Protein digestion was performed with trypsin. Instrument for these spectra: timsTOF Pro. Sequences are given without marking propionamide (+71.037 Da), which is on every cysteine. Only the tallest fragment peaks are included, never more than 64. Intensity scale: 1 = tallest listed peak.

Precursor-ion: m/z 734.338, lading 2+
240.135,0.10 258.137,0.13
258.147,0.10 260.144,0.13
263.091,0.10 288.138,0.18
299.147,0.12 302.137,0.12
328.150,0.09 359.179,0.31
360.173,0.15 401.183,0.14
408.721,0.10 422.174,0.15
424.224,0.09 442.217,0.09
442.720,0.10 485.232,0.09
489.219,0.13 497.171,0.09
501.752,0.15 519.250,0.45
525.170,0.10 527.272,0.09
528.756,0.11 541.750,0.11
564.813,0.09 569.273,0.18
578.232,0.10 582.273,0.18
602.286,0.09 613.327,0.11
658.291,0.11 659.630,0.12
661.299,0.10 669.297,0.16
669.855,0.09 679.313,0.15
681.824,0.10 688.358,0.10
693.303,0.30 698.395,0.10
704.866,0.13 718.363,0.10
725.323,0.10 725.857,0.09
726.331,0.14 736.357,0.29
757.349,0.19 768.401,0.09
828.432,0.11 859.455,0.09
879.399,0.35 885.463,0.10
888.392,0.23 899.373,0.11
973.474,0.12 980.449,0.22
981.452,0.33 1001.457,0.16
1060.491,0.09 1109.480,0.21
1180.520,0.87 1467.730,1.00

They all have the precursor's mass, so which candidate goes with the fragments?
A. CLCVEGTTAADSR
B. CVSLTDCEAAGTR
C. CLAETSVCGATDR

Candidate C. Totals of matched b and y ions: 3 for A, 0 for B and 8 for C.

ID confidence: 0.99
Peak labels: 519.250 -> y5; 693.303 -> y6; 879.399 -> y8; 980.449 -> y9; 1109.480 -> y10; 1180.520 -> y11; 288.138 -> b2; 359.179 -> b3; 658.291 -> b6-H2O; 757.349 -> b7-H2O; 260.144 -> a2; 725.323 -> p-H2O++; 302.137 -> AET internal